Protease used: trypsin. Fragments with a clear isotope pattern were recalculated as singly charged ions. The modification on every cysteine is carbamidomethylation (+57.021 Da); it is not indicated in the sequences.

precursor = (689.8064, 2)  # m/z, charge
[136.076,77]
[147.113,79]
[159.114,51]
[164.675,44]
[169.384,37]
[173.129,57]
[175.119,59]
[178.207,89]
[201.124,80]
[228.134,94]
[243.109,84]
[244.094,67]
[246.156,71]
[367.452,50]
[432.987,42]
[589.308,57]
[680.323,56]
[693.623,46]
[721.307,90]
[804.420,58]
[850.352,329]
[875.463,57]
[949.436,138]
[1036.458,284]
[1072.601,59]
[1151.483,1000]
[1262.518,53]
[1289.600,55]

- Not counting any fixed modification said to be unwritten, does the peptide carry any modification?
  No, there is none to report.

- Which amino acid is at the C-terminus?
  Arginine, symbol R.

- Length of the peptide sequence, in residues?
  Residues: 11.

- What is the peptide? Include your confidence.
  VQDSVECWEAR
Match confidence: 0.99
Alternatives: none

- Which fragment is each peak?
  y9 = 1151.483, y6 = 850.352, y8 = 1036.458, b2 = 228.134, y5 = 721.307, y2 = 246.156, int QD = 244.094, y1 = 175.119, y10-NH3 = 1262.518

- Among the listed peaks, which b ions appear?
  b2.

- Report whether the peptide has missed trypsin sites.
  Count: 0.